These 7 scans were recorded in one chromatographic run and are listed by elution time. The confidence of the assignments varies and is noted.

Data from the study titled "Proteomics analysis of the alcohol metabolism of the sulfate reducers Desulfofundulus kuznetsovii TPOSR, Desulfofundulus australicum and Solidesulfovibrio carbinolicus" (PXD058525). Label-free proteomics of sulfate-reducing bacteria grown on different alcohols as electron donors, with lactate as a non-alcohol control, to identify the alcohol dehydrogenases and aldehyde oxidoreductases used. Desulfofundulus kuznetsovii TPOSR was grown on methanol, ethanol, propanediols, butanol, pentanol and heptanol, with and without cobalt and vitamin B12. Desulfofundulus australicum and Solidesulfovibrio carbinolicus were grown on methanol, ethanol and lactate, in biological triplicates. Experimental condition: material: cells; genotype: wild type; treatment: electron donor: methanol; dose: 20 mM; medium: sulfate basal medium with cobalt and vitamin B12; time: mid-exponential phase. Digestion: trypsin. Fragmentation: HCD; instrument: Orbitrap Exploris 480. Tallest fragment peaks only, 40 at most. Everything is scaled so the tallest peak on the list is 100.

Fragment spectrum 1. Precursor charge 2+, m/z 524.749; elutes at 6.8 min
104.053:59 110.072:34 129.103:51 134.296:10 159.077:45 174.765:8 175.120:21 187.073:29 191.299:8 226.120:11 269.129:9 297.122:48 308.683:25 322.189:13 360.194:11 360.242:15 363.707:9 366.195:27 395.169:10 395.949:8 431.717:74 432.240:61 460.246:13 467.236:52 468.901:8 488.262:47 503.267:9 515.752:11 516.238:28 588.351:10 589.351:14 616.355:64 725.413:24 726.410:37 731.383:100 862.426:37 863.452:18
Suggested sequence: DAMDKQNAR - 99%
PTMs: none
Marked peaks:
104.053 59 M immonium
110.072 34 unassigned
129.103 51 unassigned
134.296 10 unassigned
159.077 45 a2
174.765 8 unassigned
175.120 21 y1
187.073 29 b2
191.299 8 unassigned
226.120 11 unassigned
269.129 9 unassigned
297.122 48 unassigned
308.683 25 y5 2+
322.189 13 unassigned
360.194 11 unassigned
360.242 15 unassigned
363.707 9 unassigned
366.195 27 y6 2+
395.169 10 unassigned
395.949 8 unassigned
431.717 74 y7 2+
432.240 61 unassigned
460.246 13 unassigned
467.236 52 y8 2+
468.901 8 unassigned
488.262 47 y4
503.267 9 unassigned
515.752 11 unassigned
516.238 28 parent-NH3 2+
588.351 10 unassigned
589.351 14 unassigned
616.355 64 y5
725.413 24 unassigned
726.410 37 unassigned
731.383 100 y6
862.426 37 y7
863.452 18 unassigned

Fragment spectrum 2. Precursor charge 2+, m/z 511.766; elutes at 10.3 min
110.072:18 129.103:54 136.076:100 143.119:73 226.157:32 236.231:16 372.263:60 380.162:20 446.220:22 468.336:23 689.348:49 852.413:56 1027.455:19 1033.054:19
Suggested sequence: GLYSDDPKK - 85%
PTMs: none
Marked peaks:
110.072 18 unassigned
129.103 54 y1-H2O
136.076 100 Y immonium
143.119 73 a2
226.157 32 internal-PK
236.231 16 unassigned
372.263 60 y3
380.162 20 unassigned
446.220 22 unassigned
468.336 23 unassigned
689.348 49 y6
852.413 56 y7
1027.455 19 unassigned
1033.054 19 unassigned

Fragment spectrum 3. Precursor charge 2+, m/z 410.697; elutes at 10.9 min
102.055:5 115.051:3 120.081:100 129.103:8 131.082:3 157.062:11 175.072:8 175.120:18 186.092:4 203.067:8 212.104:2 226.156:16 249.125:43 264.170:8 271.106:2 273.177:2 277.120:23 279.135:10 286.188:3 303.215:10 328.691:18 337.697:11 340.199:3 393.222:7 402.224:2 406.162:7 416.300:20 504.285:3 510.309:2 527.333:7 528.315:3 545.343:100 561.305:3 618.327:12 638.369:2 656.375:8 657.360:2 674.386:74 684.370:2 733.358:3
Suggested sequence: SDSSTPAR - 30%
Marked peaks:
102.055 5 unassigned
115.051 3 unassigned
120.081 100 unassigned
129.103 8 unassigned
131.082 3 unassigned
157.062 11 unassigned
175.072 8 a2
175.120 18 y1
186.092 4 unassigned
203.067 8 b2
212.104 2 unassigned
226.156 16 unassigned
249.125 43 unassigned
264.170 8 unassigned
271.106 2 unassigned
273.177 2 unassigned
277.120 23 unassigned
279.135 10 unassigned
286.188 3 unassigned
303.215 10 unassigned
328.691 18 unassigned
337.697 11 unassigned
340.199 3 unassigned
393.222 7 unassigned
402.224 2 unassigned
406.162 7 unassigned
416.300 20 unassigned
504.285 3 unassigned
510.309 2 unassigned
527.333 7 unassigned
528.315 3 unassigned
545.343 100 unassigned
561.305 3 unassigned
618.327 12 y6
638.369 2 unassigned
656.375 8 unassigned
657.360 2 unassigned
674.386 74 unassigned
684.370 2 unassigned
733.358 3 y7

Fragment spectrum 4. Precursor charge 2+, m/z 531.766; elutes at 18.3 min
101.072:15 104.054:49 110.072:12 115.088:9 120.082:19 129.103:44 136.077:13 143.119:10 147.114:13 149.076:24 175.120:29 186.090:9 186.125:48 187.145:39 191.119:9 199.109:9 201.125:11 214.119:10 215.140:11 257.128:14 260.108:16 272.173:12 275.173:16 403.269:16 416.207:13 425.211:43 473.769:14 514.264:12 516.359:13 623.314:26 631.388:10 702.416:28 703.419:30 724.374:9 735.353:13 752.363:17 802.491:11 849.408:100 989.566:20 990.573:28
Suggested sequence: NVPETEFAR - 65%
Marked peaks:
101.072 15 unassigned
104.054 49 unassigned
110.072 12 unassigned
115.088 9 unassigned
120.082 19 F immonium
129.103 44 unassigned
136.077 13 unassigned
143.119 10 unassigned
147.114 13 unassigned
149.076 24 unassigned
175.120 29 y1
186.090 9 unassigned
186.125 48 a2
187.145 39 unassigned
191.119 9 unassigned
199.109 9 unassigned
201.125 11 unassigned
214.119 10 b2
215.140 11 unassigned
257.128 14 unassigned
260.108 16 unassigned
272.173 12 unassigned
275.173 16 unassigned
403.269 16 unassigned
416.207 13 y7-H2O 2+
425.211 43 y7 2+
473.769 14 unassigned
514.264 12 unassigned
516.359 13 unassigned
623.314 26 y5
631.388 10 unassigned
702.416 28 unassigned
703.419 30 unassigned
724.374 9 unassigned
735.353 13 unassigned
752.363 17 y6
802.491 11 unassigned
849.408 100 y7
989.566 20 unassigned
990.573 28 unassigned

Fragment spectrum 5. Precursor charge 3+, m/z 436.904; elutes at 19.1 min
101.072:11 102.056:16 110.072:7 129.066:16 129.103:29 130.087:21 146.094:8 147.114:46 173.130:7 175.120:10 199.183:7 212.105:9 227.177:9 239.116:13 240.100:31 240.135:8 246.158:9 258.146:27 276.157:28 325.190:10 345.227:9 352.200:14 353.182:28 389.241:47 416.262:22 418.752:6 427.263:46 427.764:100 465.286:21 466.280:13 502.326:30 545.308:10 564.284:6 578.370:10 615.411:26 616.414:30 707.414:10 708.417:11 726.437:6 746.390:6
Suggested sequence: LTHPDLSEAVAR - 90%
PTMs: none
Marked peaks:
101.072 11 unassigned
102.056 16 E immonium
110.072 7 H immonium
129.066 16 unassigned
129.103 29 unassigned
130.087 21 unassigned
146.094 8 unassigned
147.114 46 unassigned
173.130 7 unassigned
175.120 10 y1
199.183 7 unassigned
212.105 9 unassigned
227.177 9 unassigned
239.116 13 unassigned
240.100 31 unassigned
240.135 8 unassigned
246.158 9 y2
258.146 27 unassigned
276.157 28 unassigned
325.190 10 unassigned
345.227 9 y3
352.200 14 b3
353.182 28 unassigned
389.241 47 unassigned
416.262 22 y4
418.752 6 unassigned
427.263 46 unassigned
427.764 100 unassigned
465.286 21 unassigned
466.280 13 unassigned
502.326 30 unassigned
545.308 10 y5
564.284 6 b5
578.370 10 unassigned
615.411 26 unassigned
616.414 30 unassigned
707.414 10 unassigned
708.417 11 unassigned
726.437 6 unassigned
746.390 6 b7-H2O

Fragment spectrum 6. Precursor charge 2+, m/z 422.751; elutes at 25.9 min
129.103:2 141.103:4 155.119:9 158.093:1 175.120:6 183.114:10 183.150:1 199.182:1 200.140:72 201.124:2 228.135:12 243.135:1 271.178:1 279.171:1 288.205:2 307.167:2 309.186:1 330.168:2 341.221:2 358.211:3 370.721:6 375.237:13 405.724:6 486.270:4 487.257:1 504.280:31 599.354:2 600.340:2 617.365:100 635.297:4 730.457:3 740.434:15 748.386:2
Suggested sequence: NILESIR - 95%
PTMs: none
Marked peaks:
129.103 2 unassigned
141.103 4 unassigned
155.119 9 unassigned
158.093 1 y1-NH3
175.120 6 y1
183.114 10 internal-SI-H2O
183.150 1 unassigned
199.182 1 unassigned
200.140 72 a2
201.124 2 internal-SI
228.135 12 b2
243.135 1 internal-LE
271.178 1 y2-NH3
279.171 1 unassigned
288.205 2 y2
307.167 2 unassigned
309.186 1 y5 2+
330.168 2 internal-LES
341.221 2 b3
358.211 3 y3-NH3
370.721 6 unassigned
375.237 13 y3
405.724 6 unassigned
486.270 4 y4-H2O
487.257 1 y4-NH3
504.280 31 y4
599.354 2 y5-H2O
600.340 2 y5-NH3
617.365 100 y5
635.297 4 unassigned
730.457 3 y6
740.434 15 unassigned
748.386 2 unassigned

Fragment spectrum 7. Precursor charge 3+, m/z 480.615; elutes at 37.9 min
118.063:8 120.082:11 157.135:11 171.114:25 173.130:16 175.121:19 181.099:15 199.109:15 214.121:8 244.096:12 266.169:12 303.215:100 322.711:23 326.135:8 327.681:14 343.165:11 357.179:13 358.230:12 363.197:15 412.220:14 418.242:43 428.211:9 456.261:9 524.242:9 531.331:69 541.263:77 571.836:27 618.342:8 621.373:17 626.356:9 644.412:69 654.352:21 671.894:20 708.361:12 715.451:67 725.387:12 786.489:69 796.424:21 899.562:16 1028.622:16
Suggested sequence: IEVPQSAIDLAKR - 30%
Marked peaks:
118.063 8 unassigned
120.082 11 unassigned
157.135 11 unassigned
171.114 25 unassigned
173.130 16 unassigned
175.121 19 y1
181.099 15 unassigned
199.109 15 unassigned
214.121 8 unassigned
244.096 12 unassigned
266.169 12 unassigned
303.215 100 y2
322.711 23 unassigned
326.135 8 unassigned
327.681 14 unassigned
343.165 11 unassigned
357.179 13 unassigned
358.230 12 y6 2+
363.197 15 unassigned
412.220 14 internal-VPQS
418.242 43 unassigned
428.211 9 unassigned
456.261 9 unassigned
524.242 9 unassigned
531.331 69 unassigned
541.263 77 unassigned
571.836 27 unassigned
618.342 8 unassigned
621.373 17 unassigned
626.356 9 a6
644.412 69 unassigned
654.352 21 b6
671.894 20 unassigned
708.361 12 b7-NH3
715.451 67 y6
725.387 12 b7
786.489 69 y7
796.424 21 unassigned
899.562 16 unassigned
1028.622 16 unassigned